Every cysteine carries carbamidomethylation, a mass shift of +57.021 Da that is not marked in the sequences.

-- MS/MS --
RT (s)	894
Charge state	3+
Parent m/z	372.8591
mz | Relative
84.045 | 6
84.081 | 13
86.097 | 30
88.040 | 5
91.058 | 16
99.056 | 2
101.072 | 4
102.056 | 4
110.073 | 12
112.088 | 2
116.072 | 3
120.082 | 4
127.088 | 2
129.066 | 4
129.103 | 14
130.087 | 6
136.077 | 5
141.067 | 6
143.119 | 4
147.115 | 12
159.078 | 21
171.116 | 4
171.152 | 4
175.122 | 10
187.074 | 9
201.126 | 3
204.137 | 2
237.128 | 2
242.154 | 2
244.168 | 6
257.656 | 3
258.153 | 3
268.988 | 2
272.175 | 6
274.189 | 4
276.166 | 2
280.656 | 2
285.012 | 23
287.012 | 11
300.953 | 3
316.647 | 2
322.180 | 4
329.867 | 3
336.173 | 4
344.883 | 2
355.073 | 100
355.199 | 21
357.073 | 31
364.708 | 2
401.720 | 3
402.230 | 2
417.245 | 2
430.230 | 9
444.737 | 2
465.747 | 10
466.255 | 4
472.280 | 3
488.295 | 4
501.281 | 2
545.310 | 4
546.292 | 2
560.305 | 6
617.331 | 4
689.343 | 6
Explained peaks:
175.122  y1+
272.175  y2+
560.305  y4+
280.656  y4++
689.343  y5+
401.720  y6++
430.230  y7++
465.747  y8++
187.074  b2+
336.173  y5-H2O++
88.040  a1+
159.078  a2+
242.154  int AGL
84.045  imm(E-H2O)
84.081  imm(K-NH3)
86.097  imm(L/I)
102.056  imm(E)
112.088  imm(R-NH3)
Best hit: DAAGLECKPR
Reliability: 99%
Calculated mass: 1115.5393 Da | Intensity explained: 29% | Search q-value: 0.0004 | Source protein: Serrate RNA effector molecule homolog (SRRT, Q9BXP5) | Position in protein: 406-415 | Species: Homo sapiens | Precursor neutral mass: 1115.555 Da

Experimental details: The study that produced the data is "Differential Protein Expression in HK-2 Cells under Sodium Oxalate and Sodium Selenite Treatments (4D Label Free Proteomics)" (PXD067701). In terms of species, the sample is from Homo sapiens. The sample: strain: HK-2; material: cells; treatment: sodium oxalate. Protein digestion was performed with trypsin. The instrument was Q Exactive, and the fragmentation method was HCD.